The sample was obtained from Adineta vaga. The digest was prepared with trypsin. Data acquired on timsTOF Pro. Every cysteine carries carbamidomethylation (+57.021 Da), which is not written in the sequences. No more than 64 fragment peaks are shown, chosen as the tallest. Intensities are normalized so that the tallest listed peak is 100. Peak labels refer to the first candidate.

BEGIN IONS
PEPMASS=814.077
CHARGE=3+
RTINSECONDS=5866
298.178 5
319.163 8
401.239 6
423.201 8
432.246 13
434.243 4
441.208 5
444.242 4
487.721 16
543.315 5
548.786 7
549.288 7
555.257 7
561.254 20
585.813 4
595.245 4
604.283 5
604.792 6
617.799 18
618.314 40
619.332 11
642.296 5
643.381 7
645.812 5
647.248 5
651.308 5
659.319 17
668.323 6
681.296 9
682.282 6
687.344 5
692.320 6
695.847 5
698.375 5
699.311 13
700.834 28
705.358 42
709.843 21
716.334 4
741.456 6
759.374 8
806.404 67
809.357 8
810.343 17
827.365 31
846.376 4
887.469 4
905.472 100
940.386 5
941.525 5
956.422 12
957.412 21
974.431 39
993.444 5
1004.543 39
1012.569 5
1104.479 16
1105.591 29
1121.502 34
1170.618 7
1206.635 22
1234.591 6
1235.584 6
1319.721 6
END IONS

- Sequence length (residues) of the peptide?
  It contains 23 residues.

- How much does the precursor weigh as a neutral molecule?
  It is 2439.209 Da, since (m/z − 1.00728) × 3 gives that value.

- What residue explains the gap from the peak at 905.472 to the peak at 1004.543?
  A difference of 99.071 is observed; it matches valine (V), residue mass 99.068.

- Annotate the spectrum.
  y(3) at 319.16, TTVV internal at 401.24, b(5)-18 at 423.20, y(4) at 432.25, b(5) at 441.21, b(6) at 555.26, b(7)-17 at 595.25, b(8)-18 at 681.30, b(8)-17 at 682.28, y(6)-18 at 687.34, b(8) at 699.31, y(6) at 705.36, y(7) at 806.40, b(9)-18 at 809.36, b(9)-17 at 810.34, b(9) at 827.37, y(8)-18 at 887.47, y(8) at 905.47, b(10)-18 at 956.42, b(10)-17 at 957.41, b(10) at 974.43, y(9) at 1004.54, b(11)-17 at 1104.48, y(10) at 1105.59, b(11) at 1121.50, y(11) at 1206.64, b(12) at 1234.59, b(12) 13C at 1235.58, y(12) at 1319.72

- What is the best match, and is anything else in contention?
  AGPNTNGSQFFITTVVTSWLDGK
Conf.: 0.99

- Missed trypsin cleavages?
  No site was missed.

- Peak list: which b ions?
  b5, b6, b8, b9, b10, b11 and b12.

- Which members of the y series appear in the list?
  y3, y4, y6, y7, y8, y9, y10, y11 and y12.